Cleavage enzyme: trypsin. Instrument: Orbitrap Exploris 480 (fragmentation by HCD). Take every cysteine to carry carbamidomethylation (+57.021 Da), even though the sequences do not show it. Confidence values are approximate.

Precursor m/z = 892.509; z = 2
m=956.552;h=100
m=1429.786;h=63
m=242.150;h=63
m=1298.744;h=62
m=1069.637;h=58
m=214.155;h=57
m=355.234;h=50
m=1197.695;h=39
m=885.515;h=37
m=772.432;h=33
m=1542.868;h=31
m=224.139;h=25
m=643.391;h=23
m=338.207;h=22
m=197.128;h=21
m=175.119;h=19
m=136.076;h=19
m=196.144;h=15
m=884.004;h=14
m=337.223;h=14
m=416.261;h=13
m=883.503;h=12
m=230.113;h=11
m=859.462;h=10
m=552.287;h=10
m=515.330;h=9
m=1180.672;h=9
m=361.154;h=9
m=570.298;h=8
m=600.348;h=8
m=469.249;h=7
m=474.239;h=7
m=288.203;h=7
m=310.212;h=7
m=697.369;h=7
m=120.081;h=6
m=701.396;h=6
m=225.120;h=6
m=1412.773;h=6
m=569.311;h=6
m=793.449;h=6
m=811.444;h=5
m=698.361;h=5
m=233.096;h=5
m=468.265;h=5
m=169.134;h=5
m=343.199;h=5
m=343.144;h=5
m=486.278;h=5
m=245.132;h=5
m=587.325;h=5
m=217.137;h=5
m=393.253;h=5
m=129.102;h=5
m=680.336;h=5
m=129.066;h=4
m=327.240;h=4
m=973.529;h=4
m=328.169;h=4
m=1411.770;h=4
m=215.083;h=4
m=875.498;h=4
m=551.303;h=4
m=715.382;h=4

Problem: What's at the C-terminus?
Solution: Arginine, written R.

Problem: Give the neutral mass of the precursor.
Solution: M = (m/z − 1.00728) × 2 = 1783.003 Da.

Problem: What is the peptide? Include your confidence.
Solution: QLIMTQIALEQVQLR
Certainty: secure

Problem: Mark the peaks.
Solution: 175.119 y1, 214.155 a2, 215.083 MT-H2O internal, 217.137 IM-CO internal, 224.139 b2-H2O, 225.120 b2-NH3, 230.113 TQ internal, 233.096 MT internal, 242.150 b2, 245.132 IM internal, 288.203 y2, 327.240 a3, 337.223 b3-H2O, 338.207 b3-NH3, 343.144 MTQ-H2O internal, 343.199 TQI internal, 355.234 b3, 361.154 MTQ internal, 416.261 y3, 468.265 b4-H2O, 469.249 b4-NH3, 474.239 IMTQ internal, 486.278 b4, 515.330 y4, 569.311 b5-H2O, 570.298 b5-NH3, 587.325 b5, 643.391 y5, 697.369 b6-H2O, 698.361 b6-NH3, 715.382 b6, 772.432 y6, 811.444 b7-NH3, 883.503 precursor-H2O++, 884.004 precursor-NH3++, 885.515 y7, 956.552 y8, 1069.637 y9, 1180.672 y10-NH3, 1197.695 y10, 1298.744 y11, 1411.770 y12-H2O, 1412.773 y12-H2O isotope, 1429.786 y12, 1542.868 y13

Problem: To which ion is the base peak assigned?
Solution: m/z 956.552 is assigned as y8, that is, the last 8 residues (ALEQVQLR), charge 1+.

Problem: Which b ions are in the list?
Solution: b2, b3, b4, b5 and b6.